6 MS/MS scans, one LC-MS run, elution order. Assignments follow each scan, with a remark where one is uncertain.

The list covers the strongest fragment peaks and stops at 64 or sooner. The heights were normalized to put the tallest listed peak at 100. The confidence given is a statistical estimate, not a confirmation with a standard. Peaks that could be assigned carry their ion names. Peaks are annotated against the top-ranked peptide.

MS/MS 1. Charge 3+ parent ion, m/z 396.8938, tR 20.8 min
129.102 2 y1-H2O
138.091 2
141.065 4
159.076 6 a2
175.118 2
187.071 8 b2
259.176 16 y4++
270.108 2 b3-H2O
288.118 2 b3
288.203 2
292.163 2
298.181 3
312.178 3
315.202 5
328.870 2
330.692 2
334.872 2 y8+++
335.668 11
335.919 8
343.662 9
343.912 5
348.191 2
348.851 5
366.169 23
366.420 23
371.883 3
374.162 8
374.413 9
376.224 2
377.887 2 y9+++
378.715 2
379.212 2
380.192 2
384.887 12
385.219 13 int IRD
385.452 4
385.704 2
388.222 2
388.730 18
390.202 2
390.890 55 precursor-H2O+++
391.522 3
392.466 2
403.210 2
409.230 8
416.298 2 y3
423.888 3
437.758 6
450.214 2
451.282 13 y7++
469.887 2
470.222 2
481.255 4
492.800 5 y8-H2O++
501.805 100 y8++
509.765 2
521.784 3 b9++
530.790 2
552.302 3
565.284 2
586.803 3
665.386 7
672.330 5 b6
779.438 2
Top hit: GETIRDTLRK - likely
Measured neutral mass: 1187.660 Da

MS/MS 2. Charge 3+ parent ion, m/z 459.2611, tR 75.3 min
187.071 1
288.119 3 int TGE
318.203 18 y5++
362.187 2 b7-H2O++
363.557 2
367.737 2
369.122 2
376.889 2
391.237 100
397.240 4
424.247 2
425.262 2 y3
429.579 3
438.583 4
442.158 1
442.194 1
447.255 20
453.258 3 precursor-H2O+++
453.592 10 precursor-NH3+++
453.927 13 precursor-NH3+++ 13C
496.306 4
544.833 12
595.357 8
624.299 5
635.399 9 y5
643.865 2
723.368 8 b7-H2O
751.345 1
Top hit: LDPKTGELPHLR - unlikely
Measured neutral mass: 1374.761 Da

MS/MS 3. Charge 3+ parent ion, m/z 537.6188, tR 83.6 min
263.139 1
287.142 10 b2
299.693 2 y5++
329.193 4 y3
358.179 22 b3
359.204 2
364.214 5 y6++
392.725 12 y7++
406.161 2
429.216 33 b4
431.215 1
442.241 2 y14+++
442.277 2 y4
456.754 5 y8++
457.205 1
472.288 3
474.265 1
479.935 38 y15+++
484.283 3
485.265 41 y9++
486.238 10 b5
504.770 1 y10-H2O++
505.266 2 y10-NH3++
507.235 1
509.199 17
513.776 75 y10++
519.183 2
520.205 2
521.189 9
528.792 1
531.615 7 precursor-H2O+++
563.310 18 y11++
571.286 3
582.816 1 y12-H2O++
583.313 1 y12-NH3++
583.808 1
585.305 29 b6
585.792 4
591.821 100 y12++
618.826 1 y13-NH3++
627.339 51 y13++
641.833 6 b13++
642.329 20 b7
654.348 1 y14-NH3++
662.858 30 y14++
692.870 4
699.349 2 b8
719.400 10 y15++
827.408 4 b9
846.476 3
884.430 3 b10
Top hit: (ac)-MLAAGVGGQGERLPGR - confident
Calculated mass: 1609.8359 Da | Precursor error: -0.8 ppm | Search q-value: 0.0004 | Measured neutral mass: 1609.835 Da

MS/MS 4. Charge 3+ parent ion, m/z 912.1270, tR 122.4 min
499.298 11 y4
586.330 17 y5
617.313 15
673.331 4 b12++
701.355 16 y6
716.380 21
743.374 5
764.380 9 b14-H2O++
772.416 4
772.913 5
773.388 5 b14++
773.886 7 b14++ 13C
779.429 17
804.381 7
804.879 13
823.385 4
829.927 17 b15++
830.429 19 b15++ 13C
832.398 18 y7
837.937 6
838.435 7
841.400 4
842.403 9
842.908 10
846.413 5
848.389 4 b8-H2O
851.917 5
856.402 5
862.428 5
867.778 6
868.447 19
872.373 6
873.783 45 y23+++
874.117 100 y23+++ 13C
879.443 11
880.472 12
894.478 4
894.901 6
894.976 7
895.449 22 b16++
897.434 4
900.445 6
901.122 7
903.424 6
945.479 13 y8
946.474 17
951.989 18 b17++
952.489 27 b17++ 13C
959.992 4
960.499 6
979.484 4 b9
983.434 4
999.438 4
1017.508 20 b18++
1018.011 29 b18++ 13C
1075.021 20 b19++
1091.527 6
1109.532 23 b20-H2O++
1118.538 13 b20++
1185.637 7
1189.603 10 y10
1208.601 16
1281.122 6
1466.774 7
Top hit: DPGEVRPDITHQSLLMLMDSPLNR - probable
Calculated mass: 2733.3578 Da | Precursor error: +0.5 ppm | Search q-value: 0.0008 | Measured neutral mass: 2733.359 Da

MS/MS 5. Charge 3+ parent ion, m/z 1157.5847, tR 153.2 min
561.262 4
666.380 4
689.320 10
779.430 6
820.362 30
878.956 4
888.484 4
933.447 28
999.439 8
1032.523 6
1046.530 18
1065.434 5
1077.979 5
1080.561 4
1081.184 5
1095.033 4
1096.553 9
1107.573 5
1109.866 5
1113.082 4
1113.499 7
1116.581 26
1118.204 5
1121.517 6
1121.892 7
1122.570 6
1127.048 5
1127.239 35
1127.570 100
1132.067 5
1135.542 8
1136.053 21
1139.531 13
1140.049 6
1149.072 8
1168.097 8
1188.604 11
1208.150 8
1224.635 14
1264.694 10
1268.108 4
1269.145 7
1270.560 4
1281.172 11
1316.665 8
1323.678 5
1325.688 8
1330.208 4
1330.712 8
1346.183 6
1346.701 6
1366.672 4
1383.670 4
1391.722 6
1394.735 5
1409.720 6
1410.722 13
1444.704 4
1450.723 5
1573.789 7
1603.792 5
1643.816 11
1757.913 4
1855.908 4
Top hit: unassigned
Measured neutral mass: 3469.732 Da

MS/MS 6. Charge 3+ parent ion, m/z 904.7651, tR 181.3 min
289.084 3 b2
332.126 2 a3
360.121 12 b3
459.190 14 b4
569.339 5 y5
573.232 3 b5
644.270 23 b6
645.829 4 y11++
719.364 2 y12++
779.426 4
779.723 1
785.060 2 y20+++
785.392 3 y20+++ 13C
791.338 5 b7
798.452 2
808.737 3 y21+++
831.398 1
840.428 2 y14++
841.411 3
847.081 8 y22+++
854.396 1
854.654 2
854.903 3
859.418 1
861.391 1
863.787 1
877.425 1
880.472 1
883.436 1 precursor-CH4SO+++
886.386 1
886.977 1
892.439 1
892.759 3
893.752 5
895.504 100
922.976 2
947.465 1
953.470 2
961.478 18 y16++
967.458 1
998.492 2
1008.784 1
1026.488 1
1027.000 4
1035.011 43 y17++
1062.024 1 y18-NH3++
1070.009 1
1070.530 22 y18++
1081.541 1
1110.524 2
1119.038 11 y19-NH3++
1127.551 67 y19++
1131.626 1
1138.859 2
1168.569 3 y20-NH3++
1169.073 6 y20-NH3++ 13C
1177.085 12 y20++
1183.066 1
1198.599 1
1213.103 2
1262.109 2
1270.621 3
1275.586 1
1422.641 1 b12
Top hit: (ac)-MDAVNAFNQELFSLM(ox)DMKPPISR - possible; else (ac)-MDAVNAFNQELFSLMDM(ox)KPPISR - possible
Measured neutral mass: 2711.273 Da

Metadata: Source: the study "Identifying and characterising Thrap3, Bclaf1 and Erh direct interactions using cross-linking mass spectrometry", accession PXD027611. Taxon: Mus musculus. Endogenous BAF complex was immunoprecipitated with an anti-Arid1a antibody from mouse embryonic stem cell nuclear extracts and cross-linked on beads with the MS-cleavable cross-linker DSSO to map protein interaction surfaces. Several independent cross-linking experiments were analysed, revealing cross-links among co-purifying Thrap3, Bclaf1 and Erh. Sample conditions: strain: mouse embryonic stem cells; material: nuclear extract; treatment: DSSO cross-linking; extract: anti-ARID1A immunoprecipitation, high-pH reversed-phase fractionated. Protease used: trypsin. These are CID spectra acquired on Orbitrap Fusion Lumos.